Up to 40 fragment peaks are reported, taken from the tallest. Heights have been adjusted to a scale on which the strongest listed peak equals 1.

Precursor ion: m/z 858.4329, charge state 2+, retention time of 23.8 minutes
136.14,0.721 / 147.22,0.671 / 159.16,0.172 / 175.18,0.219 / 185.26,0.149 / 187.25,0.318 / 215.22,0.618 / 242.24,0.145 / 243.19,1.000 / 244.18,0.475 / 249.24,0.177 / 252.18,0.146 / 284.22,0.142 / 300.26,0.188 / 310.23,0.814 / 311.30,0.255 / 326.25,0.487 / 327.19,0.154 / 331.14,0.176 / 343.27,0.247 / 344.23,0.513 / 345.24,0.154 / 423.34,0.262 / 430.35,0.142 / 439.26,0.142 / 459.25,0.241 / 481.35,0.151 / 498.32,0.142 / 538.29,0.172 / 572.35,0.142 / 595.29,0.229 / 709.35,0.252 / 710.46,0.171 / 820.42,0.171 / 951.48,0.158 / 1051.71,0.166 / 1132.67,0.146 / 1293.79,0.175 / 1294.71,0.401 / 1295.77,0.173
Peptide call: IETLQNHDNIDIYK, 99%
Modifications: none | Molecular formula: C75H118N20O26 | Precursor error: -0.8 ppm | Matched intensity: 50% | Bonds covered: 7 of 13 | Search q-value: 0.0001 | Precursor neutral mass: 1714.851 Da | Residues the ladder does not order: I1-E2, L4-D8, N9-I10
Explained peaks:
m/z 136.14: Y immonium
m/z 147.22: y1
m/z 215.22: a2
m/z 243.19: b2
m/z 310.23: y2
m/z 326.25: b3-H2O
m/z 344.23: b3
m/z 423.34: y3
m/z 439.26: b4-H2O
m/z 538.29: y4
m/z 951.48: b8
m/z 1293.79: b11

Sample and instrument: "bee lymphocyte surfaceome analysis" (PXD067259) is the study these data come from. The sample was obtained from Apis mellifera. Sample details: material: hemocytes; extract: cell-surface tryptic shaving peptides. Protease for the digest: trypsin. Measured on Orbitrap Exploris 240 (HCD). MS2 resolution: low (0.5 m/z tolerance).